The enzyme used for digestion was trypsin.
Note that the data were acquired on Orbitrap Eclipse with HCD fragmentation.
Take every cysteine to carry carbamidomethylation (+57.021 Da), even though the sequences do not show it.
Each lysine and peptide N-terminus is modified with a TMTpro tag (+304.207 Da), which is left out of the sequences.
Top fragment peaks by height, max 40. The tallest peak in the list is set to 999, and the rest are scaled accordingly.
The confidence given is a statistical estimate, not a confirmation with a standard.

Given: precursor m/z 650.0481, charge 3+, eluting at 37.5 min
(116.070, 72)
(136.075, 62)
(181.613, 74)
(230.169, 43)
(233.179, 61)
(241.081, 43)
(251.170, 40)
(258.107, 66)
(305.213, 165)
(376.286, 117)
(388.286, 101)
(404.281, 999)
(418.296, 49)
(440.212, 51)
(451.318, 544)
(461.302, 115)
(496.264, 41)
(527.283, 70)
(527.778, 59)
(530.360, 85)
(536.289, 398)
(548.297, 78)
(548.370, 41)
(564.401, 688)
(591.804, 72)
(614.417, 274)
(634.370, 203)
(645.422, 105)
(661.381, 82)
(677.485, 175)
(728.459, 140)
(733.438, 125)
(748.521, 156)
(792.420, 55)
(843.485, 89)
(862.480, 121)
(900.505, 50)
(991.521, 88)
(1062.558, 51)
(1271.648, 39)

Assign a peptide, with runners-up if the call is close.
1) VPINDGNGEAILK, 99%

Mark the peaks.
451.318 (y1) | 564.401 (y2) | 677.485 (y3) | 748.521 (y4) | 404.281 (b1) | 614.417 (b3) | 728.459 (b4) | 843.485 (b5) | 900.505 (b6) | 1271.648 (b10) | 376.286 (a1) | 258.107 (internal GEA) | 440.212 (internal PIND) | 305.213 (intact tag)

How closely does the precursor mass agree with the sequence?
Error in ppm: -3.2 (calculated m/z 650.0502).

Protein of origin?
Complement C3 (C3, Q2UVX4, Bos taurus), residues 290 to 302.